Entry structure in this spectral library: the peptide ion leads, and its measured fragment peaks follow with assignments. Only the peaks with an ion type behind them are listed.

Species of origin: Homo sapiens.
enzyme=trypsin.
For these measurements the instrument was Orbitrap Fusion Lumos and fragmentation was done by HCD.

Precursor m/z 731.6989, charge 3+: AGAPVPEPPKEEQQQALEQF
[166.085, 93] [y_1]
[169.132, 26] [int. PV-CO]
[197.127, 27] [int. PV]
[200.102, 23] [b_3]
[227.101, 37] [int. PE]
[240.096, 43] [int. EQ-H2O]
[258.107, 26] [int. EQ]
[276.133, 62] [y_2-H2O]
[277.117, 90] [y_2-NH3]
[294.142, 45] [y_2]
[368.227, 42] [a_5]
[396.222, 100] [b_5]
[406.158, 32] [y_3-NH3]
[622.315, 61] [b_7]
[729.862, 22] [b_14++]
[786.383, 28] [y_13++]
[786.885, 33] [y_13++ isotope]
[793.885, 33] [b_15++]
[829.407, 64] [b_16++]
[885.948, 27] [b_17++]
[899.427, 27] [y_15++]
[950.472, 35] [b_18++]
Posterior probability: 99%

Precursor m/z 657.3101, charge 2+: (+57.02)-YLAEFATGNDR
[120.080, 2] [imm. F]
[136.075, 4] [imm. Y]
[175.118, 8] [y_1]
[193.095, 49] [a_1]
[306.179, 100] [a_2]
[334.174, 27] [b_2]
[405.210, 13] [b_3]
[461.208, 9] [y_4]
[534.251, 8] [b_4]
[562.254, 10] [y_5]
[633.291, 19] [y_6]
[780.357, 25] [y_7]
[909.397, 26] [y_8]
[963.415, 4] [y_9-NH3]
[980.435, 100] [y_9]
[1093.517, 13] [y_10]
Posterior probability: 85%